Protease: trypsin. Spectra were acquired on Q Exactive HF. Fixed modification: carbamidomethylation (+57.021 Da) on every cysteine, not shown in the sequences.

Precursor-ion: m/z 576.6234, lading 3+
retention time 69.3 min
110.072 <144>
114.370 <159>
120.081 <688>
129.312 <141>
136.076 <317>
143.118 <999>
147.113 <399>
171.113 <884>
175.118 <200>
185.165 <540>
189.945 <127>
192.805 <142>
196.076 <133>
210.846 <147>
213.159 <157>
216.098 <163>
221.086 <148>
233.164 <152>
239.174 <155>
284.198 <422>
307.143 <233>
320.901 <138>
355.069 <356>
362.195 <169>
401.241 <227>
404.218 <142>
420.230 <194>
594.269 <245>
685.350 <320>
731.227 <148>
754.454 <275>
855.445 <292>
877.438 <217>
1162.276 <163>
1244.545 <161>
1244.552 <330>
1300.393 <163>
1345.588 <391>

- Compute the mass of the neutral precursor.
  Multiplying (m/z − 1.00728) by 3 gives a neutral mass of 1726.848 Da.

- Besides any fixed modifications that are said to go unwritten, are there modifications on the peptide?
  No.

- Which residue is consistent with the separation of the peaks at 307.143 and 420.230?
  They sit 113.087 apart, and that matches leucine or isoleucine (L/I) (residue mass 113.084).

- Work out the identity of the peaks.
  - 110.072: H immonium
- 143.118: a2
- 147.113: y1
- 171.113: b2
- 185.165: internal VL-CO
- 213.159: internal VL
- 216.098: internal TGG
- 284.198: b3
- 307.143: y2
- 420.230: y3
- 594.269: y11 2+
- 685.350: y6
- 855.445: y8
- 1244.552: y12
- 1345.588: y13

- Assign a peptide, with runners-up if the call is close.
  AVLVTGGDCGLGHALCK (very strong)